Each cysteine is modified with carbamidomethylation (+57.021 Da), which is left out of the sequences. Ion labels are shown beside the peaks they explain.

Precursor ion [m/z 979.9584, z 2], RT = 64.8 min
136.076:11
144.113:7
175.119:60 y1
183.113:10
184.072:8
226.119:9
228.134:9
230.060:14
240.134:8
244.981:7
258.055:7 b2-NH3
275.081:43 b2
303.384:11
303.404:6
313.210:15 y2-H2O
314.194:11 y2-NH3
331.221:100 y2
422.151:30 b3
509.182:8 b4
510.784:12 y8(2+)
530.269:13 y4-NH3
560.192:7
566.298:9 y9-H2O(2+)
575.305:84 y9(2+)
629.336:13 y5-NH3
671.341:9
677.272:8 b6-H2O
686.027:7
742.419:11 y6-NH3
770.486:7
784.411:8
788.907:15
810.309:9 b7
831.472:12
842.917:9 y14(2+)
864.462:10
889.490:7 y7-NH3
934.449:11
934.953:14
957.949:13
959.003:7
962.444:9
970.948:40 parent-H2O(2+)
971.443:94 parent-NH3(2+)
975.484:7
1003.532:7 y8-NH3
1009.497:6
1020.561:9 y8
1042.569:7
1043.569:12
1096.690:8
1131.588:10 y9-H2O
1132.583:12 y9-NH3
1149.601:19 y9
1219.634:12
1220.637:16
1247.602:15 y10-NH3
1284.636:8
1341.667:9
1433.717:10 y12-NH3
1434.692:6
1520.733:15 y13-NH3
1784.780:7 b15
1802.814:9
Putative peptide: CNFSSVDENFIVTDRR (prob. 90%)
Calculated monoisotopic mass: 1957.8952 Da
Error: +3.6 ppm
Explained intensity: 68%
Bonds covered: 7 of 15
Species: Methanococcus maripaludis
Precursor neutral mass: 1957.902 Da
Residues the ladder does not order: C1-N2, S5-D7, N9-D14

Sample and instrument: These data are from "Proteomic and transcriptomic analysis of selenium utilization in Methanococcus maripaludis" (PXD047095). Origin (species): Methanococcus maripaludis. Experimental condition: strain: JJ (DSM 2067); genome: CP026606; material: cells; medium: McSe medium. For digestion, trypsin was used. How were the spectra acquired? On Q Exactive, using HCD.